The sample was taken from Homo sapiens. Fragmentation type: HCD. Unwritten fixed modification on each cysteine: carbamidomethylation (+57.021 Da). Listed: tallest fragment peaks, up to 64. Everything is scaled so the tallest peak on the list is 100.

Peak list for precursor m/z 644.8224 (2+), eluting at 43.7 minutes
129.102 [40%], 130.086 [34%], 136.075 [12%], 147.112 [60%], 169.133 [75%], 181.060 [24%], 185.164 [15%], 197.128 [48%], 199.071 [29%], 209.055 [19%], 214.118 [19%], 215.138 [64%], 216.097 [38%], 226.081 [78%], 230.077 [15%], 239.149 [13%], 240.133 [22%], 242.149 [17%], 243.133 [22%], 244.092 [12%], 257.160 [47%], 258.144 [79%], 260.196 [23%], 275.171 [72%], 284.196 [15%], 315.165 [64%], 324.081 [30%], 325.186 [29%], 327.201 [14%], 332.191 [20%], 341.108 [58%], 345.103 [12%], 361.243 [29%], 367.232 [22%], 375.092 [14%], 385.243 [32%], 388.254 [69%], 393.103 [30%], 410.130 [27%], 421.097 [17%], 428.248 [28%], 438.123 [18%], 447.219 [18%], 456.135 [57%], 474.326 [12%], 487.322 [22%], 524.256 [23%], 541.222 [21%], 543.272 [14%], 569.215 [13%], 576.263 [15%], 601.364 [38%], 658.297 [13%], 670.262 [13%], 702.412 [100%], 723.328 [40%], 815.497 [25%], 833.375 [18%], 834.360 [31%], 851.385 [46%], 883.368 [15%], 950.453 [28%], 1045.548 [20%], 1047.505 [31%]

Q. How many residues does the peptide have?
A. It contains 11 residues.

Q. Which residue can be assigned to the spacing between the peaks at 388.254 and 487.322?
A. Peak-to-peak difference 99.068; matches valine (V), residue mass 99.068.

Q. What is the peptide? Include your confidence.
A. ENDDLTNVIQK, confident

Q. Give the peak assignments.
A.
y1 147.112
y2 275.171
y3 388.254
y4 487.322
y5 601.364
y6 702.412
y7 815.497
y9 1045.548
b2 244.092
y1-H2O 129.102
y1-NH3 130.086
y2-H2O 257.160
y2-NH3 258.144
b2-H2O 226.081
b3-H2O 341.108
b4-H2O 456.135
b5-H2O 569.215
b6-H2O 670.262
b8-H2O 883.368
a2 216.097
int(TNV) 315.165
int(NVI) 327.201
int(NDD) 345.103
int(LTNV) 428.248

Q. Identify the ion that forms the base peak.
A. At m/z 702.412 the ion is y6, which denotes the last 6 residues (TNVIQK), charge 1+.

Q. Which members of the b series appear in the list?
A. b2.